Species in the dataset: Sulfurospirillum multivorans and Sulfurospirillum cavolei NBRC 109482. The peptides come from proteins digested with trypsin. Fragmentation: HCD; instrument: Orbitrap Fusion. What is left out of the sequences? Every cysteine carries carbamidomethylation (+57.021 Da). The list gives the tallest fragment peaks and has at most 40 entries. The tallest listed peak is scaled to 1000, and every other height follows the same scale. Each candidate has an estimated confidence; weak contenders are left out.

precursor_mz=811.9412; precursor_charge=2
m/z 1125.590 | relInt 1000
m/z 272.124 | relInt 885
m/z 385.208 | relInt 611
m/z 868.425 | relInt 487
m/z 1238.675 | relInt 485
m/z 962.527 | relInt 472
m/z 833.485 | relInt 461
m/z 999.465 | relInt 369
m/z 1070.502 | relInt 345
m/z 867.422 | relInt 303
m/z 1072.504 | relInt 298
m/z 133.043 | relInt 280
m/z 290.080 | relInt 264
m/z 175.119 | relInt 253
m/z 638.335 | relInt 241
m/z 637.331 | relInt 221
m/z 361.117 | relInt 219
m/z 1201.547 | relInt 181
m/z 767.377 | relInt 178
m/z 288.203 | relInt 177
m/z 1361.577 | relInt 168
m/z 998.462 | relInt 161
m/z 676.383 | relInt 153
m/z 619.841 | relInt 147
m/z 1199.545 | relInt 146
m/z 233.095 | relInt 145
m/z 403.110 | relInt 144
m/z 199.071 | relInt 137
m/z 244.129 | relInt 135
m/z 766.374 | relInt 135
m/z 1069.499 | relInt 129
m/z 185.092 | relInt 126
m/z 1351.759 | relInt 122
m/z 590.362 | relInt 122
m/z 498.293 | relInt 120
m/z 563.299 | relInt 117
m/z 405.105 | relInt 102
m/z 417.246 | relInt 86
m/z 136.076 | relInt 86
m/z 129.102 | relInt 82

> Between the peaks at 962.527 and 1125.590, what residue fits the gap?
Here the gap is 163.063, a match for tyrosine (Y) with its residue mass of 163.063.

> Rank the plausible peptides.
{"DGVIIYEGSVSSLKR": "99%"}

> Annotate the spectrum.
y10+ (1125.59); b3+ (272.12); b4+ (385.21); y11+ (1238.68); y9+ (962.53); y8+ (833.49); y1+ (175.12); y12++ (676.38); y11++ (619.84); a3+ (244.13); y12+ (1351.76); y5+ (590.36); b5+ (498.29); y10++ (563.30); y8++ (417.25); Y immonium (136.08)

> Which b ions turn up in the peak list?
b3, b4 and b5.

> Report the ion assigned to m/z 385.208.
The ion observed at m/z 385.208 is b4+. It represents the first 4 residues (DGVI), charge 1+.

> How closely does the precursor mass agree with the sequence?
The expected m/z is 811.9410, making the error +0.2 ppm.